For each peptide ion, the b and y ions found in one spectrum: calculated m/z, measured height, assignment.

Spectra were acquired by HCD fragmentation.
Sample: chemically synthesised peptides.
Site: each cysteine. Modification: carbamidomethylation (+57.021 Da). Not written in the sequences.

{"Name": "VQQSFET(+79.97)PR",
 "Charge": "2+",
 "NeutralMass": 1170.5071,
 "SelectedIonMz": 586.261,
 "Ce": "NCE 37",
 "peak_mz": [175.119,228.134,272.172,356.193,453.186,582.228,729.297,816.329],
 "ab": [16,34,100,4,2,5,5,15],
 "ann": ["y1","b2","y2","b3","y3","y4","y5","y6"]}

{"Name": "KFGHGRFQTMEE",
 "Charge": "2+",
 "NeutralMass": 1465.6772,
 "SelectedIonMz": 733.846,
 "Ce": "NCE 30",
 "peak_mz": [148.060,276.171,277.103,333.192,408.144,470.251,479.754,509.191,527.273,530.278,567.753,595.798,660.319,669.798,683.374,940.419,958.501,997.441,1059.548,1134.500,1190.589,1191.521,1319.631,1338.590],
 "ab": [10,14,12,7,8,19,16,4,3,28,14,50,100,32,9,3,12,32,4,13,6,49,2,21],
 "ann": ["y1","b2","y2","b3","y3","b4","b8(2+)","y4","b5","b9(2+)","y9(2+)","b10(2+)","b11(2+)","y11(2+)","b6","y7","b8","y8","b9","y9","b10","y10","b11","y11"]}

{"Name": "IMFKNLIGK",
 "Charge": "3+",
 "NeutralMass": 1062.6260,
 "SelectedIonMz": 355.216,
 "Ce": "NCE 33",
 "peak_mz": [147.113,204.134,245.132,317.218,336.724,410.258,430.302,475.778,544.345,634.338,672.440,747.422,819.509],
 "ab": [28,100,5,39,7,12,19,1,46,15,40,2,15],
 "ann": ["y1","y2","b2","y3","y6(2+)","y7(2+)","y4","y8(2+)","y5","b5","y6","b6","y7"]}

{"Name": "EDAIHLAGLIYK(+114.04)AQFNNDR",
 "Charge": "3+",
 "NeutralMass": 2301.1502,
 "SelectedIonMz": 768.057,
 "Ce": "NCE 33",
 "peak_mz": [175.119,245.077,290.146,316.114,404.189,429.198,518.232,553.771,566.257,635.302,665.300,679.341,719.888,750.378,793.359,807.400,864.396,920.484,937.487,1033.568,1106.534,1196.631,1269.597,1382.681,1552.787,1623.824],
 "ab": [22,8,5,15,9,3,27,9,25,8,55,25,2,20,53,29,100,44,5,26,21,11,18,3,1,2],
 "ann": ["y1","b2","y2","b3","y3","b4","y4","y8(2+)","b5","y9(2+)","y5","b6","b12(2+)","b7","y6","b8","y7","b9","y15(2+)","b10","y8","b11","y9","y10","y12","y13"]}